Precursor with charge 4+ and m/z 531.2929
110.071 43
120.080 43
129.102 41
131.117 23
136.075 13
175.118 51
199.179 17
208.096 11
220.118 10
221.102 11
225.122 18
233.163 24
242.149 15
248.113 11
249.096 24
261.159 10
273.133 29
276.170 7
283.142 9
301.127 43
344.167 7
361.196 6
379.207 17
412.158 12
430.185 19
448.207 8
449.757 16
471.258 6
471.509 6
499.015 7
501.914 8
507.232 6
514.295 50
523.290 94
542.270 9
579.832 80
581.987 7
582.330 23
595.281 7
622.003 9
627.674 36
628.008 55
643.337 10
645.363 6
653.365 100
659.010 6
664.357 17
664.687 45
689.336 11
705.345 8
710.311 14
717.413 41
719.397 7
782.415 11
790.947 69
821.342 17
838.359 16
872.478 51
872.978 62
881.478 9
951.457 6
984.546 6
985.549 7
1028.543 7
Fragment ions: 175.118 -> y1+ +R, 514.295 -> y4+ +PLE, 643.337 -> y5+ +E, 449.757 -> y7++ +VR, 523.290 -> y8++ +F, 579.832 -> y9++ +L, 653.365 -> y10++ +F, 717.413 -> y11++ +K, 790.947 -> y12++ +F, 872.478 -> y13++ +Y, 581.987 -> y13+++, 627.674 -> y14+++ +H, 242.149 -> b2+ +LQ, 379.207 -> b3+ +H, 542.270 -> b4+ +Y, 689.336 -> b5+ +F, 782.415 -> y6-NH3+, 881.478 -> y7-NH3+, 1028.543 -> y8-NH3+, 225.122 -> b2-NH3+, 361.196 -> b3-H2O+, 233.163 -> internal-FL-CO, 261.159 -> internal-FL, 273.133 -> internal-HY-CO, 276.170 -> internal-FK, 301.127 -> internal-HY, 110.071 -> imm. H, 120.080 -> imm. F, 136.075 -> imm. Y, 628.008 -> y14+++ M+1, 872.978 -> y13++ M+1
Peptide matches:
1. LQHYFKFLFVREPLER | secure, 99%
Calculated monoisotopic mass: 2121.1524 Da; Precursor mass error: -4.6 ppm; From protein: Carbohydrate sulfotransferase 14 (CHST14, Q8NCH0); Protein positions: 203-218; Species: Homo sapiens; Precursor neutral mass: 2121.142 Da

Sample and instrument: Source organism: Homo sapiens. Peptides were generated by digestion with trypsin. Fragmentation | HCD.